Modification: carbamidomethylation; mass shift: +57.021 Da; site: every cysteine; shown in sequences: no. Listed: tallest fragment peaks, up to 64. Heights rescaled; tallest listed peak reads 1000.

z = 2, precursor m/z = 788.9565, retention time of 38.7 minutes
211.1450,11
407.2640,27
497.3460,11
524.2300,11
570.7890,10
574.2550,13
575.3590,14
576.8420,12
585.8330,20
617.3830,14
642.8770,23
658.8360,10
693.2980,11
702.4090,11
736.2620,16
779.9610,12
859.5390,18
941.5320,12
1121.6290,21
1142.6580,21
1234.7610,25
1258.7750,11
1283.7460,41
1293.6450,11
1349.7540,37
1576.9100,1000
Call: VKDLFDKNPLLFK (prob. 0.90)
Modifications: none | Molecular formula: C76H121N17O19 | Bond coverage: 5 of 12 | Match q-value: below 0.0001 | Protein's organism: Flavobacterium johnsoniae
Interpreted peaks: {"1576.9100": "prec+", "1283.7460": "b11+", "1349.7540": "y11+", "407.2640": "y3+", "1121.6290": "y9+", "585.8330": "b10++", "859.5390": "y7+", "779.9610": "prec-H2O++", "211.1450": "b2-NH3+"}

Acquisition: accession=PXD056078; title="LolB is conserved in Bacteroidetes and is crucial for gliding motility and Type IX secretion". Species of origin: Flavobacterium johnsoniae. The digestion used trypsin. Instrument = timsTOF Pro.